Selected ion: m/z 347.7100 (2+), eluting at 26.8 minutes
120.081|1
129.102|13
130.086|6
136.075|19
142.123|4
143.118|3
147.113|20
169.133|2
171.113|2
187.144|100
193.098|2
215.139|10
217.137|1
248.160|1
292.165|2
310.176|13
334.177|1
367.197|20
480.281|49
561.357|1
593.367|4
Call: TLPPAPV
Confidence: low
Other contenders: TIPPAPV - low
Neutral mass: 693.405 Da
Matched peaks, taking the likeliest candidate: {"187.144": "a2", "215.139": "b2", "480.281": "b5", "593.367": "y6"}

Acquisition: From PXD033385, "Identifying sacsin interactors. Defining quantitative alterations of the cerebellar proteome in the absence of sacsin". The study's record names Homo sapiens and Mus musculus. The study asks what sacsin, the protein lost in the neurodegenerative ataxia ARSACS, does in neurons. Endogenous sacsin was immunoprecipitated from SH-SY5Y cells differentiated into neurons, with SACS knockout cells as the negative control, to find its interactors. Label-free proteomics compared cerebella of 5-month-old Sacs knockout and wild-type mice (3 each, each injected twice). Experimental condition: strain: C57BL/6; material: cerebellum; genotype: wild type; extract: whole tissue lysate (8 M urea); method: Orbitrap Exploris 480. Digestion protease: trypsin. Spectra were acquired by HCD fragmentation.